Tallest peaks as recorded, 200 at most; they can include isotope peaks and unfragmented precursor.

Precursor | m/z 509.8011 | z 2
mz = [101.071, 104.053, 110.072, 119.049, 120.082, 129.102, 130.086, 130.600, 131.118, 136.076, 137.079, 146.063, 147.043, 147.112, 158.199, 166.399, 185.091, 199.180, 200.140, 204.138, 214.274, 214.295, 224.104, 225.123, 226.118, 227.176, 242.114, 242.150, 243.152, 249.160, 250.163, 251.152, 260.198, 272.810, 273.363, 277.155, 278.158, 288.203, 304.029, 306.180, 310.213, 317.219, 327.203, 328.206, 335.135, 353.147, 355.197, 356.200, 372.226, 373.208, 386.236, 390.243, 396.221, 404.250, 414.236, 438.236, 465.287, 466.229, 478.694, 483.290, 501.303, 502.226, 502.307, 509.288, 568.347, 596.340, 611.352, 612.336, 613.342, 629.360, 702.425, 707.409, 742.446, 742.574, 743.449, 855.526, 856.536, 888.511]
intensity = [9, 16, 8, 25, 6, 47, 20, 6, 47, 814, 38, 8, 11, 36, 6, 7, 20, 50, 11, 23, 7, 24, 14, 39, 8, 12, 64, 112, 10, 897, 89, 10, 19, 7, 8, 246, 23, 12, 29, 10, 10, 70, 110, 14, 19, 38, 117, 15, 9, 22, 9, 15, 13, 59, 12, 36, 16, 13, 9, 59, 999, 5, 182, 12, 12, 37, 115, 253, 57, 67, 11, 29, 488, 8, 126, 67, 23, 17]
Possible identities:
- YIIQPSGLK (0.99)
Intensity explained: 88%; Bond coverage: 8 of 8; From protein: Large ribosomal subunit protein uL2 (rplB, A0AAI8MLP8); Location: 103-111; Taxon: Helicobacter cinaedi; Neutral mass: 1017.588 Da; Order not fixed by the main ion series: none
Peaks accounted for: 101.071 imm Q | 129.102 y1-18 | 130.086 y1-17 | 136.076 imm Y | 137.079 imm Y iso1 | 147.112 y1 | 185.091 PS internal | 199.180 II-28 internal | 224.104 PSG-18 internal | 226.118 QP internal | 227.176 II internal | 242.114 PSG internal | 242.150 y5-18^2 | 249.160 a2 | 250.163 a2 iso1 | 251.152 y5^2 | 260.198 y2 | 277.155 b2 | 278.158 b2 iso1 | 306.180 y6-18^2 | 317.219 y3 | 355.197 PSGL internal | 356.200 PSGL internal iso1 | 372.226 b3-18 | 386.236 y4-18 | 390.243 b3 | 404.250 y4 | 483.290 y5-18 | 501.303 y5 | 502.307 y5 iso1 | 611.352 y6-18 | 612.336 y6-17 | 613.342 y6-17 iso1 | 629.360 y6 | 742.446 y7 | 743.449 y7 iso1 | 855.526 y8 | 856.536 y8 iso1

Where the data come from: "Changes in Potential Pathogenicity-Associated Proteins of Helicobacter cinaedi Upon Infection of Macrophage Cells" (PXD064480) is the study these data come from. Source species: Helicobacter cinaedi CCUG 18818 = ATCC BAA-847. Recorded for this sample: strain: ATCC BAA-847. Digested with trypsin. Instrument = Q Exactive HF.